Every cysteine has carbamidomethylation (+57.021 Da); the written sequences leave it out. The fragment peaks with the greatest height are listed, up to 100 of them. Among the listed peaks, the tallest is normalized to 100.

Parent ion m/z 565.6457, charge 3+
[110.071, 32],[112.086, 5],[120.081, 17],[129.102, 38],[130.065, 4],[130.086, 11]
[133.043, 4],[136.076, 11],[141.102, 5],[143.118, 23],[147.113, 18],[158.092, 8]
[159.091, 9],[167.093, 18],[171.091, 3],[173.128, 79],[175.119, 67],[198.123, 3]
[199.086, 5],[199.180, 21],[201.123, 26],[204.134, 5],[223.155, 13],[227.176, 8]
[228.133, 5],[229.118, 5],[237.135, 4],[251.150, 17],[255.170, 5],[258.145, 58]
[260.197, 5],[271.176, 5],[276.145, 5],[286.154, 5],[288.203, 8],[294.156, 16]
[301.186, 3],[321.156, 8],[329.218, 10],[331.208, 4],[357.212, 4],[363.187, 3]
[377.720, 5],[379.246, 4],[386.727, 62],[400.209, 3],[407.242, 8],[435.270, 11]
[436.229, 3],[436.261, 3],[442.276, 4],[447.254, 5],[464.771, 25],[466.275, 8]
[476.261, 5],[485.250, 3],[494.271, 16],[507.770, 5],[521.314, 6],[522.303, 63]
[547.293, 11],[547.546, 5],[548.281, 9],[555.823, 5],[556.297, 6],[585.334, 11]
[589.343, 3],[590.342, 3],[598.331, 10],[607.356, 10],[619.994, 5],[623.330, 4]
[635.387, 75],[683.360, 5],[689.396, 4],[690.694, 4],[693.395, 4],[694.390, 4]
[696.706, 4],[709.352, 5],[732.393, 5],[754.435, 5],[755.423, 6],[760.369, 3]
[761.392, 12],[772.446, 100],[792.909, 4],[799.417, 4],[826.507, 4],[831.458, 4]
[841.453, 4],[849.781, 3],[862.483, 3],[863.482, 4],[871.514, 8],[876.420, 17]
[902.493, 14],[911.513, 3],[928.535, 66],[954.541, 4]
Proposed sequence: [+42.0106]-SGSHRSLGVHLSFIR
P(correct): 0.99
Mods: acetylation on the N-terminus | Monoisotopic mass: 1693.9012 Da | Precursor error: +8.3 ppm | Matched intensity: 62% | Bonds covered: 9 of 14 | Protein match: ADP-ribosylation factor GTPase-activating protein 3 (ARFGAP3, Q9NP61) | Position in protein: 49-63 | Taxon: Homo sapiens | Observed mass: 1693.915 Da | Residues the ladder does not order: S1-S6
Annotation: y6 (772.446) | internal-SL-CO (173.128) | y5 (635.387) | y1 (175.119) | y8 (928.535) | y4 (522.303) | y6++ (386.727) | internal-SLG (258.145) | H immonium (110.071) | internal-SL (201.123) | y8++ (464.771) | F immonium (120.081) | internal-HL (251.150) | internal-GVH (294.156) | internal-HL-CO (223.155) | y3 (435.270) | y2 (288.203) | y7 (871.514) | y1-NH3 (158.092) | internal-LGVH (407.242) | y6-NH3 (755.423) | y9++ (521.314) | y6-H2O++ (377.720) | y2-NH3 (271.176) | y6-H2O (754.435) | R-NH3 immonium (112.086) | y10-H2O++ (555.823) | internal-SLGV (357.212) | internal-VH (237.135) | internal-HLSF (485.250) | y8-NH3 (911.513) | y7++ (436.261)

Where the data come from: Sample origin: Homo sapiens. The data were collected using HCD fragmentation.